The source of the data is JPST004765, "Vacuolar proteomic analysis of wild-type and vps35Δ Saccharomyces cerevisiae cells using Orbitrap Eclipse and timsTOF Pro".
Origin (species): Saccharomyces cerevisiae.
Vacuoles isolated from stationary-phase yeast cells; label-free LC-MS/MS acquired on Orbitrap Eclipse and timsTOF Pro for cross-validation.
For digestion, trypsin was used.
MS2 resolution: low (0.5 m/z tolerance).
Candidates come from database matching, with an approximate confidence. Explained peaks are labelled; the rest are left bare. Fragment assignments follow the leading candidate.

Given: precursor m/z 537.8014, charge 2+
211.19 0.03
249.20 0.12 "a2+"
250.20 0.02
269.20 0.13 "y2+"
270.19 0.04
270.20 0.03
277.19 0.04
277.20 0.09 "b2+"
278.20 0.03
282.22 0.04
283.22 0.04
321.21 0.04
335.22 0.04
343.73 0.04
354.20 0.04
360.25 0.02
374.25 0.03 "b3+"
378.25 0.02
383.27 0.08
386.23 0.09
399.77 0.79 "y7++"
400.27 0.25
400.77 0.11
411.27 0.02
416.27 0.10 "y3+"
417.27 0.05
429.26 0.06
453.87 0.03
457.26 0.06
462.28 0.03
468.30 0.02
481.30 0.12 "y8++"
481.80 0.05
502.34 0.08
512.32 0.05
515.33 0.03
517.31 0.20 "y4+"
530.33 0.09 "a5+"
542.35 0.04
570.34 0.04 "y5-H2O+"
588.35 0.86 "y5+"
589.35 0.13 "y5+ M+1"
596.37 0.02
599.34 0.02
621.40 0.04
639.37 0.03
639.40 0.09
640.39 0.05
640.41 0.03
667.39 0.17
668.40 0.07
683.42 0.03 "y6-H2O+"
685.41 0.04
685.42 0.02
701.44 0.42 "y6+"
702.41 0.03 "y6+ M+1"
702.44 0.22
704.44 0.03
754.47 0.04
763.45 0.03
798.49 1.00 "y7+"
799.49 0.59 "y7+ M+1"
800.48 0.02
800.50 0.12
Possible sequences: {"LYPLATFHL": 0.99}
Mass error: -2.5 ppm
Explained intensity: 65%
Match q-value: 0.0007
Source protein: V-type proton ATPase subunit d (VMA6, P32366)
Location: 248-256
Stretches of unproven order: H8-L9